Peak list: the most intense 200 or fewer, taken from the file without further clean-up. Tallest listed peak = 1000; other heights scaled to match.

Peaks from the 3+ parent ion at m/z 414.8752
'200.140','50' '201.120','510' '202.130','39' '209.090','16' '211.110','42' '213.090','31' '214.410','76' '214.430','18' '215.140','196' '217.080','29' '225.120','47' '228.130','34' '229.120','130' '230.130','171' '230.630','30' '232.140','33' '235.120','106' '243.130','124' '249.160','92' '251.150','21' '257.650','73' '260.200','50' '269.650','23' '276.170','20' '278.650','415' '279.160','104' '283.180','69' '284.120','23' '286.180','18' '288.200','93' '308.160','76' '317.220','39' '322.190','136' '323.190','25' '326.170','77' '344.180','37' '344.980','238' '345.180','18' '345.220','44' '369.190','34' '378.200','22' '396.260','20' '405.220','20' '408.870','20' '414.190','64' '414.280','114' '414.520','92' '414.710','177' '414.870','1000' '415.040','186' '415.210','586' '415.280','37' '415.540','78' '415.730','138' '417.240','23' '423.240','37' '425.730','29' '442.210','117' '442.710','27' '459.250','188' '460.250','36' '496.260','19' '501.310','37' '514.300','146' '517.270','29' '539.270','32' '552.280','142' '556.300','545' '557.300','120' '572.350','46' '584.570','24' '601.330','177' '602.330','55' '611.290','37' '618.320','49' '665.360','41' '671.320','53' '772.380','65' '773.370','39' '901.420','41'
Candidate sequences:
#1 EVLETDPHFR - firm, 99%
Mods: none
Chemical formula: C55H83N15O18
Calculated monoisotopic mass: 1241.6041 Da
Intensity explained: 35%
Backbone bonds with an ion: 7 of 9
Organism: Rattus norvegicus
Cleavage: one end was not made by the enzyme
Stretches of unproven order: E1-V2, F9-R10
Assigned peaks:
m/z 556.300: y4
m/z 201.120: a2
m/z 278.650: y4++
m/z 459.250: y3
m/z 230.130: y3++
m/z 322.190: y2
m/z 229.120: b2
m/z 557.300: y4 M+1
m/z 442.210: y7-H2O++
m/z 235.120: int PH
m/z 772.380: y6
m/z 671.320: y5
m/z 211.110: b2-H2O
m/z 901.420: y7
m/z 460.250: y3 M+1
m/z 539.270: y4-NH3
m/z 213.090: int DP
m/z 230.630: y3++ M+1
m/z 442.710: y7-H2O++ M+1
m/z 323.190: y2 M+1
m/z 408.870: precursor-H2O+++

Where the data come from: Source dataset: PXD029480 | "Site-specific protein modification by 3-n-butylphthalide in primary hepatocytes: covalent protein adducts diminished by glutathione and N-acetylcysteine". In terms of species, the sample is from Rattus norvegicus. For digestion, trypsin was used. The instrument was Q Exactive HF-X.